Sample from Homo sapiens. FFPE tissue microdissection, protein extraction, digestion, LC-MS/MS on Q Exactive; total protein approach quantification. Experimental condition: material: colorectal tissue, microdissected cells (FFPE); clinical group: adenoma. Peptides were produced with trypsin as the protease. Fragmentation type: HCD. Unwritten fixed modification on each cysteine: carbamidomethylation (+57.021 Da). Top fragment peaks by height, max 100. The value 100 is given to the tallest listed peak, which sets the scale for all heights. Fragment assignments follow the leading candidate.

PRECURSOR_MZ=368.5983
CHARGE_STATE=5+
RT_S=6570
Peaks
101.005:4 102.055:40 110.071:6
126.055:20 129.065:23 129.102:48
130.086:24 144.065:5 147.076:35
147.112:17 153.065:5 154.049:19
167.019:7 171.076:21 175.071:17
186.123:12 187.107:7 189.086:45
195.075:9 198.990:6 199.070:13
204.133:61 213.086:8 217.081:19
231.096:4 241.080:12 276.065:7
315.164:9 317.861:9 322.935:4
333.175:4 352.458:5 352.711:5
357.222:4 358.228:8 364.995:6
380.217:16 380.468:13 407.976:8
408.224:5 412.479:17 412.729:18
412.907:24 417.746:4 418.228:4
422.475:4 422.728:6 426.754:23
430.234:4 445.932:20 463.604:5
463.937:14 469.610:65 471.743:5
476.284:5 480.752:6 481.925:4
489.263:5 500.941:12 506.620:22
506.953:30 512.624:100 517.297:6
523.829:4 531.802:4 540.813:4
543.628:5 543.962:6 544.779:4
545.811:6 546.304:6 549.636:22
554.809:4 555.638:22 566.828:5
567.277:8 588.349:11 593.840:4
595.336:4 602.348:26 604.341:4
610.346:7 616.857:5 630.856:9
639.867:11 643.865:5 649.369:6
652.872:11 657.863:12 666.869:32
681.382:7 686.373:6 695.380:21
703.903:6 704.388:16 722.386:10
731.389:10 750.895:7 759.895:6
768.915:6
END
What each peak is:
m/z 147.112: y1
m/z 204.133: y2
m/z 333.175: y3
m/z 358.228: y6++
m/z 426.754: y7++
m/z 476.284: y8++
m/z 317.861: y8+++
m/z 540.813: y9++
m/z 412.907: y10+++
m/z 445.932: y11+++
m/z 469.610: y12+++
m/z 512.624: y13+++
m/z 555.638: y14+++
m/z 175.071: b2
m/z 129.102: y1-H2O
m/z 130.086: y1-NH3
m/z 186.123: y2-H2O
m/z 187.107: y2-NH3
m/z 315.164: y3-H2O
m/z 417.746: y7-H2O++
m/z 531.802: y9-H2O++
m/z 610.346: y10-NH3++
m/z 147.076: a2
m/z 364.995: prec-H2O^5
m/z 102.055: imm(E)
m/z 110.071: imm(H)
Proposed peptide: SSEEAVREVHRLIEGK (confidence 0.99)
Mods: none
Molecular formula: C77H131N25O27
Theoretical neutral mass: 1837.9646 Da
Precursor mass error: -5.2 ppm
Share of listed intensity explained: 44%
Bonds covered: 12 of 15
Protein match: Tubulin polymerization-promoting protein (TPPP, O94811)
Protein's organism: Homo sapiens
Measured neutral mass: 1837.955 Da